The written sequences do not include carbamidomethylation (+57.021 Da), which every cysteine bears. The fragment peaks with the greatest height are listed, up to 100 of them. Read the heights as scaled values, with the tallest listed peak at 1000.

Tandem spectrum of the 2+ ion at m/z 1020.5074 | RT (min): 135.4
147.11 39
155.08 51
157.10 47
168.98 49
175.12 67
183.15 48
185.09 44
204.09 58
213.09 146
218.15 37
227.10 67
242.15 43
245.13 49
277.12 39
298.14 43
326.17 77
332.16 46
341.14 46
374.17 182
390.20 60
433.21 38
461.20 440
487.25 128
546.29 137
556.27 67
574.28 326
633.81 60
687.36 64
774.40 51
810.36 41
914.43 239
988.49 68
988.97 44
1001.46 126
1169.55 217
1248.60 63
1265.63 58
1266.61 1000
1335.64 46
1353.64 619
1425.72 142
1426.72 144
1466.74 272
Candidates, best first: {"SPFEIISPPASPPEMVGQ[Deamidated]R": "85%"}
Modifications: deamidation on Q18
Share of listed intensity explained: 79%
Cleavages seen: 10 of 18
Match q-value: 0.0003
Neutral mass: 2039.000 Da
Order not fixed by the main ion series: S1-P2, P9-A10, P12-Q18
Peak identities: a2 157.10, y1 175.12, b2 185.09, int PE 227.10, int PF 245.13, int FE 277.12, b3 332.16, int PFE 374.17, int FEI 390.20, a4 433.21, b4 461.20, int PFEI 487.25, a5 546.29, b5-H2O 556.27, b5 574.28, y12^2+ 633.81, b6 687.36, b7 774.40, y8 914.43, y9 1001.46, y11 1169.55, y12-H2O 1248.60, y12 1266.61, y13 1353.64, y14 1466.74

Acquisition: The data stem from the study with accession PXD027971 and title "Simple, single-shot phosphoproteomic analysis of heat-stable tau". The study covers Macaca mulatta and Rattus norvegicus. Recorded for this sample: material: dorsolateral prefrontal cortex; time: 15.5 years of age; age group: young; extract: heat-stable fraction, total lysate (unenriched). The digesting enzyme was trypsin. Spectra from Q Exactive.